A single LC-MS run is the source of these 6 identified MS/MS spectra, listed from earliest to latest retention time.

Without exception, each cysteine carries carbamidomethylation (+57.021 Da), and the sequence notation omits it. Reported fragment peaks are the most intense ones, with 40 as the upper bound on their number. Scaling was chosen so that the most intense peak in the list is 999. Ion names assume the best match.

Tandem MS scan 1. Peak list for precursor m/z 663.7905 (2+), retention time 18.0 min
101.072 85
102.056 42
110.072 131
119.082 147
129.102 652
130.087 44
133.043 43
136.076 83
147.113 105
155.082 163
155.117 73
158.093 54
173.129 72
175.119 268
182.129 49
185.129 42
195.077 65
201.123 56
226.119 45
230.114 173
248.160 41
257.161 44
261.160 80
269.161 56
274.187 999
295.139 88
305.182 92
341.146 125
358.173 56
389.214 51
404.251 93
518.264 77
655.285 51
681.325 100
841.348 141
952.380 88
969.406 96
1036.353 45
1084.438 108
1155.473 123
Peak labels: 175.12 y1 +R, 274.19 y2 +V, 389.21 y3 +D, 518.26 y4 +E, 681.33 y5 +Y, 841.35 y6 +C, 969.41 y7 +Q, 1084.44 y8 +D, 1155.47 y9 +A, 358.17 b3 +(carb)-KAD, 158.09 y1-17, 257.16 y2-17, 952.38 y7-17, 226.12 b2-17, 341.15 b3-17, 1036.35 b8-17, 655.29 p-17^2+, 101.07 imm. Q, 102.06 imm. E, 133.04 imm. C(cam), 136.08 imm. Y
Sequence: (carb)-KADQCYEDVR [99%]
Mods: carbamylation on the N-terminus
Matched intensity: 55%

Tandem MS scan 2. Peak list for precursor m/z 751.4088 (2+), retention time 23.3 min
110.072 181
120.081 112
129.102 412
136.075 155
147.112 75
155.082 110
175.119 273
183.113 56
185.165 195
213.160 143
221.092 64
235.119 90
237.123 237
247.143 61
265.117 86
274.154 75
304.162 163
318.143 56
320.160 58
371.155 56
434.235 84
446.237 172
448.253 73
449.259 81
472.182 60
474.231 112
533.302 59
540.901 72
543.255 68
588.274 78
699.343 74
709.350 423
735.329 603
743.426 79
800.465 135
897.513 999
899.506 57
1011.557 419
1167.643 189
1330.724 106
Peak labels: 175.12 y1 +R, 434.24 y4 +GTT, 533.30 y5 +V, 800.47 y8 +GPI, 897.51 y9 +P, 449.26 y9^2+, 1011.56 y10 +N, 1167.64 y12 +GV, 318.14 b2-17, 474.23 b4-17, 588.27 b5-17, 155.08 int. PG, 185.17 int. IV-28, 213.16 int. IV, 221.09 int. YG, 320.16 int. YGV, 136.08 imm. Y
Sequence: (carb)-KYGVNPGPIVGTTR [99%]
Mods: carbamylation on the N-terminus
Matched intensity: 49%

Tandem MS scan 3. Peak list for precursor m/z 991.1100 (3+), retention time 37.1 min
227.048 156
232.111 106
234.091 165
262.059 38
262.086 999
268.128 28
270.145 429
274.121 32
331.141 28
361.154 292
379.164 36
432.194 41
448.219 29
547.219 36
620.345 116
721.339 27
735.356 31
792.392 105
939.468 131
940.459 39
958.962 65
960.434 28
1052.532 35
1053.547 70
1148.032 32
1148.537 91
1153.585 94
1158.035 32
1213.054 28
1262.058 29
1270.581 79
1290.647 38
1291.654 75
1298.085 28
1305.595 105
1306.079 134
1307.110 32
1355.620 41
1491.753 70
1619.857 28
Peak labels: 379.16 y3 +CTV, 620.35 y5 +KL, 735.36 y6 +D, 792.39 y7 +G, 939.47 y8 +F, 1052.53 y9 +L, 1153.59 y10 +T, 1290.65 y11 +H, 1148.54 y20^2+, 1213.05 y21^2+ +E, 1270.58 y22^2+ +D, 1306.08 y23^2+ +A, 1355.62 y24^2+ +V, 262.09 b2 +TC, 361.15 b3 +V, 432.19 b4 +A, 547.22 b5 +D, 1262.06 y22-17^2+, 234.09 a2, 274.12 int. LC, 331.14 int. CVA, 448.22 int. FGDK
Sequence: TCVADESAEN(deam)CDKSLHTLFGDKLCTV [99%]
Mods: deamidation on N10
Matched intensity: 65%

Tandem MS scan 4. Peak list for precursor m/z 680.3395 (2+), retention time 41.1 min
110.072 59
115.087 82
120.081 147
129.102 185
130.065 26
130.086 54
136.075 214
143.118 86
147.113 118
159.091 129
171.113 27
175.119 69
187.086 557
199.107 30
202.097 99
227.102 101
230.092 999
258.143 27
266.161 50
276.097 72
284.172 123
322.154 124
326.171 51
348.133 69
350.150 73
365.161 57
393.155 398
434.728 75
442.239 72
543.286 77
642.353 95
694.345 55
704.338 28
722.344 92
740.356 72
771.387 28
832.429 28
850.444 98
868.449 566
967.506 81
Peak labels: 147.11 y1 +K, 284.17 y2 +H, 442.24 y4 +GT, 543.29 y5 +T, 642.35 y6 +V, 771.39 y7 +E, 868.45 y8 +P, 434.73 y8^2+, 967.51 y9 +V, 230.09 b1 +(carb)-W, 393.16 b2 +Y, 129.10 y1-18, 130.09 y1-17, 266.16 y2-18, 850.44 y8-18, 202.10 a1, 365.16 a2, 199.11 int. PE-28, 227.10 int. PE, 258.14 int. VTG, 326.17 int. VPE, 110.07 imm. H, 136.08 imm. Y, 159.09 imm. W
Sequence: (carb)-WYVPEVTGTHK [99%]
Mods: carbamylation on the N-terminus
Matched intensity: 70%

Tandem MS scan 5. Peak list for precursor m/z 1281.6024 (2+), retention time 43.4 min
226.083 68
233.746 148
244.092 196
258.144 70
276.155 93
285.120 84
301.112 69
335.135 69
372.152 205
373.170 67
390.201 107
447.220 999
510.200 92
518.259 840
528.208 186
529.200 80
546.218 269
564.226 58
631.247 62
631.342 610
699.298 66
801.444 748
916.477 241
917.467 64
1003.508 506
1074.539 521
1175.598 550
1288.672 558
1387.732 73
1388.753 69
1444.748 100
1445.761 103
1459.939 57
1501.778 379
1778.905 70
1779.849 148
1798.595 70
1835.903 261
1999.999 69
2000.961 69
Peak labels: 276.16 y2 +EK, 390.20 y3 +N, 447.22 y4 +G, 518.26 y5 +A, 631.34 y6 +L, 801.44 y8 +GL, 916.48 y9 +D, 1003.51 y10 +S, 1074.54 y11 +A, 1175.60 y12 +T, 1288.67 y13 +L, 1387.73 y14 +V, 1444.75 y15 +G, 1501.78 y16 +G, 1778.91 y19 +GGY, 1835.90 y20 +G, 564.23 b7, 258.14 y2-18, 373.17 y3-17, 244.09 b3-18, 546.22 b7-18, 301.11 int. GNE, 335.14 int. YGGG, 372.15 int. AGNE, 1445.76 y15 isotope
Sequence: SSSSSGAYGGGYGGVLTASDGLLAGNEK [99%]
Mods: none
Matched intensity: 85%

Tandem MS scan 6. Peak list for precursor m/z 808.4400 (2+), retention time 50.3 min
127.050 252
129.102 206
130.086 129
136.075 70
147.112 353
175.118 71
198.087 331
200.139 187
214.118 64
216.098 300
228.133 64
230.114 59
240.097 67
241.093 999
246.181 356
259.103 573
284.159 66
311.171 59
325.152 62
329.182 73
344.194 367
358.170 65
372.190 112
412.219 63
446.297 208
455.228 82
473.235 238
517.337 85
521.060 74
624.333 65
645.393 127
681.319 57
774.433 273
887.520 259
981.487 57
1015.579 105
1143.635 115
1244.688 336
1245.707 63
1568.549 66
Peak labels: 147.11 y1 +K, 246.18 y2 +V, 446.30 y4 +SI, 517.34 y5 +A, 645.39 y6 +Q, 774.43 y7 +E, 887.52 y8 +L, 1015.58 y9 +Q, 1143.64 y10 +Q, 1244.69 y11 +T, 259.10 b2 +(carb)-TN, 372.19 b3 +L, 473.24 b4 +T, 129.10 y1-18, 130.09 y1-17, 241.09 b2-18, 455.23 b4-18, 344.19 a3, 200.14 int. NL-28, 228.13 int. NL, 230.11 int. TQ, 311.17 int. NLT-18, 329.18 int. NLT, 358.17 int. TQQ
Sequence: (carb)-TNLTQQLEQASIVK [99%]
Mods: carbamylation on the N-terminus
Matched intensity: 76%

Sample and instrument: organism=Homo sapiens. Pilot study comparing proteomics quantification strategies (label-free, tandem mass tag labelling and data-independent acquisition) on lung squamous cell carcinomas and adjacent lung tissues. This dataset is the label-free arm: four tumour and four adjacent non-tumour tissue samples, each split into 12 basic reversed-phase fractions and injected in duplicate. The sample: material: lung tissue; clinical group: lung squamous cell carcinoma tumor; method: label-free LC-MS/MS, Q Exactive, basic reversed-phase fractionation; fraction: bRPLC fraction 07. Spectra were acquired by HCD fragmentation.